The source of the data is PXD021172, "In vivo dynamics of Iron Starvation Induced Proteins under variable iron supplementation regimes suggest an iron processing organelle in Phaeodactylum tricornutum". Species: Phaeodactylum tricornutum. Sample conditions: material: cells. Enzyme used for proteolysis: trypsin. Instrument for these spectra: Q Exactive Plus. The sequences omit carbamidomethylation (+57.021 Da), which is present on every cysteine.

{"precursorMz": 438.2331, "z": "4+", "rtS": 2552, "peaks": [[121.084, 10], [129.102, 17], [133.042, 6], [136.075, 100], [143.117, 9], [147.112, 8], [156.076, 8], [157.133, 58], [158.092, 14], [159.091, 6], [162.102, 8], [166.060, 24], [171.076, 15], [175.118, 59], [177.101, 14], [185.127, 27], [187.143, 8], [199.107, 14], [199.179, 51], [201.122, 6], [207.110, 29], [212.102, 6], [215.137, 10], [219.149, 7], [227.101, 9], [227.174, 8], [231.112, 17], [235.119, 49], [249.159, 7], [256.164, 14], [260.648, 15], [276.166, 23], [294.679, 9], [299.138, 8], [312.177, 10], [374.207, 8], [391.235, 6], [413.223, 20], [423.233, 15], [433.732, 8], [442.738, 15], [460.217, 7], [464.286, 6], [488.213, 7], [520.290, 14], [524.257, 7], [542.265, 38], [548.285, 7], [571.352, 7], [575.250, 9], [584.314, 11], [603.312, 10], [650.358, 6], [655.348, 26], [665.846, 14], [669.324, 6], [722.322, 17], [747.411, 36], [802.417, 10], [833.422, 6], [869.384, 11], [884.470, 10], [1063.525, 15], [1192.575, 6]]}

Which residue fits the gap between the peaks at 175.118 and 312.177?
Subtraction gives 137.059, which matches the residue mass of histidine (H) (137.059).

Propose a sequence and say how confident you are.
LIPHPEGGFFLETHR
Conf.: 0.99

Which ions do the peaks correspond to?
y1 = 175.118; y2 = 312.177; y3 = 413.223; y4 = 542.265; y5 = 655.348; y6 = 802.417; y9 = 1063.525; y10 = 1192.575; b2 = 227.174; b10(2+) = 548.285; y1-17 = 158.092; y4-18 = 524.257; a2 = 199.179; precursor-18(4+) = 433.732; internal PEGGF = 488.213; internal PHPEGG = 575.250

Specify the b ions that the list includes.
b2 and b10.

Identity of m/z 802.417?
m/z 802.417, ion y6, the last 6 residues (FLETHR), charge 1+.